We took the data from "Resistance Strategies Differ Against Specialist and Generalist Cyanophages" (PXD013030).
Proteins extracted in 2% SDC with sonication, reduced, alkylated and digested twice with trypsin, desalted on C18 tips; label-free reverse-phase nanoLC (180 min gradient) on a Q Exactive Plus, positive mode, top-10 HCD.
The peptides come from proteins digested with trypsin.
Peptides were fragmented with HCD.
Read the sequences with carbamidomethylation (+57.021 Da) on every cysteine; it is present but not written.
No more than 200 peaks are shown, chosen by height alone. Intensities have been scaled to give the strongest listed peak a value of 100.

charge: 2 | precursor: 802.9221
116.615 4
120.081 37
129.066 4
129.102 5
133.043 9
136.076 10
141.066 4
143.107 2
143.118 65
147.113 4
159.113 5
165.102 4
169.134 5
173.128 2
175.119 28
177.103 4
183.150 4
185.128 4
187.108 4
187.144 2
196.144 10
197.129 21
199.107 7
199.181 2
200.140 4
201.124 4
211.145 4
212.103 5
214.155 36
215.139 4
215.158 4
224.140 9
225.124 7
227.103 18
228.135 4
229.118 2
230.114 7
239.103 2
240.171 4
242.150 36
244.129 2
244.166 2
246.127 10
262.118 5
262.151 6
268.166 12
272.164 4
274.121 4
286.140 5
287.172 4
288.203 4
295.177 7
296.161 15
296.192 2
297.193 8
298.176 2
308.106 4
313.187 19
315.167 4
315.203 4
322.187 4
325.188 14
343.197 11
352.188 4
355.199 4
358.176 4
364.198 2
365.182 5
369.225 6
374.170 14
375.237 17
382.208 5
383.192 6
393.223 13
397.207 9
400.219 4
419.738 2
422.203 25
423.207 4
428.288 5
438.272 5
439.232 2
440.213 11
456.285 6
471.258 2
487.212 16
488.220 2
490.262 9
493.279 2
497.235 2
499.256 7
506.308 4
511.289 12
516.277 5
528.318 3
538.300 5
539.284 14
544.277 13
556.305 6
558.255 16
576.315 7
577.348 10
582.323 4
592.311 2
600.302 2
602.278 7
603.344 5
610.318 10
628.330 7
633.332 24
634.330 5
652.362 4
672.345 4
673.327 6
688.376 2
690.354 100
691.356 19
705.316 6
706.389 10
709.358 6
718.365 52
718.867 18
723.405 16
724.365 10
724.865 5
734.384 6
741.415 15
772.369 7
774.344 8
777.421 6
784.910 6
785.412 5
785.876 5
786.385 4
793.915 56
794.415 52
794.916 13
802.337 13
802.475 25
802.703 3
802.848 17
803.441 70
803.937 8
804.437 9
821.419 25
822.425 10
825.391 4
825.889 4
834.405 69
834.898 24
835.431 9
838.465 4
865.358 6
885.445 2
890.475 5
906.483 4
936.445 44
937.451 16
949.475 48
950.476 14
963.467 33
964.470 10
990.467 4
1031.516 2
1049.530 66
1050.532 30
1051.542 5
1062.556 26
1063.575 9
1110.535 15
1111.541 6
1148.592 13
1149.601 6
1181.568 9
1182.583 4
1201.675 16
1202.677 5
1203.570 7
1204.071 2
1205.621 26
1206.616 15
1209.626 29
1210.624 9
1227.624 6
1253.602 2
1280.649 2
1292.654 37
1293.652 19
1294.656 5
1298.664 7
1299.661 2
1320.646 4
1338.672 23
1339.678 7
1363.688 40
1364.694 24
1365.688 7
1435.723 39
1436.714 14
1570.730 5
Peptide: QLASGVIDSMLDLSR
Match confidence: 0.99
Modified residues: none; Error: +3.5 ppm; Intensity explained: 33%; Bonds covered: 13 of 14; Order taken from the database: Q1-L2
Fragment matches: 175.119 is y1 | 214.155 is a2 | 215.158 is a2 iso1 | 224.140 is b2-H2O | 225.124 is b2-NH3 | 242.150 is b2 | 244.129 is int SGV | 262.151 is y2 | 295.177 is b3-H2O | 296.161 is b3-NH3 | 313.187 is b3 | 315.167 is int ASGV | 375.237 is y3 | 382.208 is b4-H2O | 383.192 is b4-NH3 | 400.219 is b4 | 439.232 is b5-H2O | 440.213 is b5-NH3 | 490.262 is y4 | 538.300 is b6-H2O | 539.284 is b6-NH3 | 556.305 is b6 | 603.344 is y5 | 652.362 is b7-NH3 | 734.384 is y6 | 793.915 is precursor-H2O++ | 794.415 is precursor-H2O++ iso1 | 794.916 is precursor-H2O++ iso2 | 821.419 is y7 | 822.425 is y7 iso1 | 936.445 is y8 | 937.451 is y8 iso1 | 1031.516 is y9-H2O | 1049.530 is y9 | 1050.532 is y9 iso1 | 1051.542 is y9 iso2 | 1148.592 is y10 | 1149.601 is y10 iso1 | 1205.621 is y11 | 1206.616 is y11 iso1 | 1292.654 is y12 | 1293.652 is y12 iso1 | 1294.656 is y12 iso2 | 1363.688 is y13 | 1364.694 is y13 iso1 | 1365.688 is y13 iso2
Likely interfering peptide: AGTIIGDLPPYEAFCIGGSNSIR, 3+, precursor 803.40. Ions: 129.066 is b2 | 230.114 is b3 | 288.203 is y2 | 343.197 is b4 | 456.285 is b5 | 628.330 is b7 | 633.332 is y6 | 690.354 is y7 | 741.415 is b8 | 803.441 is y8 | 838.465 is b9 | 963.467 is y9 | 1110.535 is y10 | 1181.568 is y11 | 1227.624 is b12 | 1298.664 is b13 | 1570.730 is y14